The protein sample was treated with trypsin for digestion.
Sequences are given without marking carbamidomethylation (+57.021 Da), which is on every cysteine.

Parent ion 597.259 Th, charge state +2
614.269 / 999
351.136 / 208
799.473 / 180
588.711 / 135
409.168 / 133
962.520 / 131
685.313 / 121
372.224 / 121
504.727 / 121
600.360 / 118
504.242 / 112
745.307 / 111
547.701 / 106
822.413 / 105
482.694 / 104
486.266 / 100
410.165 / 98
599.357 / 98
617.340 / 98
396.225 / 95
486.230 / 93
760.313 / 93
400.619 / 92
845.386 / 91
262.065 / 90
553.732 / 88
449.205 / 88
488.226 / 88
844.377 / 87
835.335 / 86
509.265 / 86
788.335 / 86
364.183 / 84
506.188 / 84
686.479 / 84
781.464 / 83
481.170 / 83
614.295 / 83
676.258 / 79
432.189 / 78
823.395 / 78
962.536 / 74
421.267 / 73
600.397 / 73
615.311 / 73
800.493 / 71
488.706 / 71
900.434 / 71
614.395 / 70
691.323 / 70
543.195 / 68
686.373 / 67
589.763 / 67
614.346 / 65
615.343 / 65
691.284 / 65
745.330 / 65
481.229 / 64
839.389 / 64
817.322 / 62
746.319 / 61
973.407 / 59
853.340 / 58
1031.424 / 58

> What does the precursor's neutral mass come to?
It is 1192.503 Da, since (m/z − 1.00728) × 2 gives that value.

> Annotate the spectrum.
449.205: b4
614.269: y4
745.307: y5
844.377: y6
845.386: y6 isotope
973.407: y7

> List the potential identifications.
YGEVMPVY[+79.9663]R [firm]

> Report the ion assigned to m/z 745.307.
m/z 745.307: y5, the last 5 residues (MPVYR), charge 1+.

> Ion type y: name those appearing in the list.
y4, y5, y6 and y7.

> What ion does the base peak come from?
Peak at m/z 614.269, assigned y4: the last 4 residues (PVYR), charge 1+.

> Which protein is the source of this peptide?
Protein TMED8 (TMED8, Q6PL24), residues 273 to 281.